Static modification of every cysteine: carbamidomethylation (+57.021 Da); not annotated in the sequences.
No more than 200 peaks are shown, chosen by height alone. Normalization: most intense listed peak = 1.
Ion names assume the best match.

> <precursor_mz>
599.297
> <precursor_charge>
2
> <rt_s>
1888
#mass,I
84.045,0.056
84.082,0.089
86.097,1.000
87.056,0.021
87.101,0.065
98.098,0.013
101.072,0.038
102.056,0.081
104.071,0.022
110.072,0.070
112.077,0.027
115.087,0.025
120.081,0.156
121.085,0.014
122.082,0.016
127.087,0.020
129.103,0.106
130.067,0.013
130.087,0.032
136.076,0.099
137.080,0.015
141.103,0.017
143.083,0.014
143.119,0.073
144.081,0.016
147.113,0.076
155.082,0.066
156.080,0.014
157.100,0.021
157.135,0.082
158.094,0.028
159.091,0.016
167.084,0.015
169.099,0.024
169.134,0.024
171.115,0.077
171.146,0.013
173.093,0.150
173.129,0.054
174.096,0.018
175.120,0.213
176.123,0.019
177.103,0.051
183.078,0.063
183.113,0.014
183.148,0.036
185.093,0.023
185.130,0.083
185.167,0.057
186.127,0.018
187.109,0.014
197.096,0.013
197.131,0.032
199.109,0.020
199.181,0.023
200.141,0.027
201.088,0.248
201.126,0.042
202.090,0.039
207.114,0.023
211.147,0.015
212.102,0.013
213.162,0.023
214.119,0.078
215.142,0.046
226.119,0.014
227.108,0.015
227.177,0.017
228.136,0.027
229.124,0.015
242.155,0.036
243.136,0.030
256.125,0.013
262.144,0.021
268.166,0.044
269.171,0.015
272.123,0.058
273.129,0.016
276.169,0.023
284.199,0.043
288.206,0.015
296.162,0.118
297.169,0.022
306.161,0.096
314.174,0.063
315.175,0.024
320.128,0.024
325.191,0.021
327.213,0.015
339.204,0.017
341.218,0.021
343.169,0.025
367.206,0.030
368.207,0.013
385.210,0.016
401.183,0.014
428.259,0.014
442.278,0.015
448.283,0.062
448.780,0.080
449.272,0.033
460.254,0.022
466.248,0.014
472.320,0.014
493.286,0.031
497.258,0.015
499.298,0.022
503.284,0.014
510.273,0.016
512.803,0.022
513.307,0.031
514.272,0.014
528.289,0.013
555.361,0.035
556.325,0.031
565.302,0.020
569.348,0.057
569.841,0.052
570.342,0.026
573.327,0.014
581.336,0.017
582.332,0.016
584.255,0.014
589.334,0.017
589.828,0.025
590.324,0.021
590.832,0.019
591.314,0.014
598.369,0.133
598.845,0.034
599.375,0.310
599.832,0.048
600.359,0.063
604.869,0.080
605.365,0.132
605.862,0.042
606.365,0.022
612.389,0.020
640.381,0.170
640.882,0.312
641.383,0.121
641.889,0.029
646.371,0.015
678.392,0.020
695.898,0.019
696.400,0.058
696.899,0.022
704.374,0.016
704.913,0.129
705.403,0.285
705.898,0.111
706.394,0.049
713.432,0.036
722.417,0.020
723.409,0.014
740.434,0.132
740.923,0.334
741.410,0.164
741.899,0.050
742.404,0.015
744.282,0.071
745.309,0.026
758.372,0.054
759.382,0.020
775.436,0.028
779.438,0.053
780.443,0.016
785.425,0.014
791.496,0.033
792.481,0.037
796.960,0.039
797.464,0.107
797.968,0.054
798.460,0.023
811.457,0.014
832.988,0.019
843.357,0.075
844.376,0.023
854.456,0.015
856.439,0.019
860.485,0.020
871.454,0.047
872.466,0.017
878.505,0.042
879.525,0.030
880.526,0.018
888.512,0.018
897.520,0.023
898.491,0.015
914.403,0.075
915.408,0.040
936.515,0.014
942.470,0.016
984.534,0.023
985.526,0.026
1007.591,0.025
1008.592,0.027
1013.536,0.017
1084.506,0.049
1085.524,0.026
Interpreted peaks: imm(L/I) at 86.097 | imm(L/I) 13C at 87.101 | imm(Y) at 136.076 | imm(Y) 13C at 137.080 | a2 at 143.119 | y1-17 at 158.094 | b2 at 171.115 | y1 at 175.120 | y1 13C at 176.123 | b3 at 284.199 | y2 at 306.161 | GLAV internal at 341.218 | y4 at 584.255 | y5 at 744.282 | y6 at 843.357 | y7 at 914.403 | y7 13C at 915.408 | y9 at 1084.506
Top candidate: IGLAVCYDMR - 99%
PTMs: only the fixed ones
Elemental formula: C51H84N14O15S2
Bond coverage: 8 of 9
Protein match: Deaminated glutathione amidase (NIT1, Q86X76)
Observed mass: 1196.579 Da

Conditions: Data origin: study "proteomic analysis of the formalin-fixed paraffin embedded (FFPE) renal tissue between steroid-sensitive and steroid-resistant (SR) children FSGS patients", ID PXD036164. Sample organism: Homo sapiens. Recorded for this sample: material: kidney biopsy, formalin-fixed paraffin-embedded; clinical group: focal segmental glomerulosclerosis (children). Cleavage enzyme: trypsin. The instrument in this experiment was Q Exactive HF; ions were fragmented by HCD.